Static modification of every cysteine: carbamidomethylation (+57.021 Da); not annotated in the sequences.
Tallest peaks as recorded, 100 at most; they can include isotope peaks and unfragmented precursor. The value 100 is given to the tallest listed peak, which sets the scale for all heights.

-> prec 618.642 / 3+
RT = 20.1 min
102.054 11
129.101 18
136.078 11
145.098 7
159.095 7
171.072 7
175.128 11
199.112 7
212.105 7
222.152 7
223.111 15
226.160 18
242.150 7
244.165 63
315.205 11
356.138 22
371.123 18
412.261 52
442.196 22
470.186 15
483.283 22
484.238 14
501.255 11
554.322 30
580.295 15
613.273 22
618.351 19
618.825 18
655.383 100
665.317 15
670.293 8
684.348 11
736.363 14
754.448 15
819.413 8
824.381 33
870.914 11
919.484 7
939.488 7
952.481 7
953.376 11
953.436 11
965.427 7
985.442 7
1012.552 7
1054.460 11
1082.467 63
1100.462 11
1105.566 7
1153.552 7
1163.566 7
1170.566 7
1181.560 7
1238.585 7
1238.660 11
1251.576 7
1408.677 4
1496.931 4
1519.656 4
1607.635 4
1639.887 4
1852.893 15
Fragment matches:
- 244.165: y2+
- 315.205: y3+
- 412.261: y4+
- 483.283: y5+
- 242.150: y5++
- 554.322: y6+
- 655.383: y7+
- 754.448: y8+
- 819.413: y16++
- 1100.462: b10+
- 129.101: y1-H2O+
- 371.123: b4-H2O+
- 470.186: b5-H2O+
- 824.381: b8-H2O+
- 953.436: b9-H2O+
- 1082.467: b10-H2O+
- 102.054: a1+
- 484.238: int. KPEE
Peptide: ESGDVKPEEEVTAAPAPK [0.90]
Mods: none
Molecular formula: C79H128N20O31
Theoretical neutral mass: 1852.9054 Da
Matched intensity: 53%
Bond coverage: 8 of 17
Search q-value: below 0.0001

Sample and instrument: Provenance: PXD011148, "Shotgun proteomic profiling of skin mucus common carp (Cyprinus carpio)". Sample origin: Cyprinus carpio. Experimental condition: material: skin mucus; treatment: Ichthyophthirius multifiliis exposure by cohabitation; time: 9 days post-exposure; group: exposed 9 days. The proteins were cleaved with trypsin. For these measurements the instrument was TripleTOF 5600.